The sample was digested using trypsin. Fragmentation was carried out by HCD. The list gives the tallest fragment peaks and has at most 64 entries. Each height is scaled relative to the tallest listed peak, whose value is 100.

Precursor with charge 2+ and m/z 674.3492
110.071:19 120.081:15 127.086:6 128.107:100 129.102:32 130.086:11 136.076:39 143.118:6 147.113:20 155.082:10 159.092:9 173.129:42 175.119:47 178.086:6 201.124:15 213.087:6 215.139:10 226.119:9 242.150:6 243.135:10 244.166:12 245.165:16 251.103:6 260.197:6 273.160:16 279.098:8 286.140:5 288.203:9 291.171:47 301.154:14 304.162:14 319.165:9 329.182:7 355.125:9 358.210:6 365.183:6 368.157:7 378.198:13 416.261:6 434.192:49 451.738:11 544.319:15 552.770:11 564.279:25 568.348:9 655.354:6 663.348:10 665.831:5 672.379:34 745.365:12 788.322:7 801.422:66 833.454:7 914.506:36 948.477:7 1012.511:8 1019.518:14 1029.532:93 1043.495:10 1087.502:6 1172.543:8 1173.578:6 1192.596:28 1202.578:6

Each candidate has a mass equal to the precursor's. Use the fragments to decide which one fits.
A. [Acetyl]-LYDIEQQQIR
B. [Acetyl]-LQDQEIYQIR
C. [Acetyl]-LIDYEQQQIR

Answer: A
Matched b and y fragment ions: 12 for A, 5 for B and 8 for C.

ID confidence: near certain
Fragment annotation: 175.12 y1, 288.20 y2, 416.26 y3, 544.32 y4, 672.38 y5, 801.42 y6, 914.51 y7, 1029.53 y8, 1192.60 y9, 319.17 b2, 434.19 b3, 1173.58 b9, 655.35 y5-NH3, 1012.51 y8-NH3, 301.15 b2-H2O, 128.11 a1, 291.17 a2, 665.83 precursor-NH3 2+, 215.14 IE-CO internal, 242.15 QI internal, 243.14 IE internal, 251.10 YD-CO internal, 279.10 YD internal, 136.08 immonium Y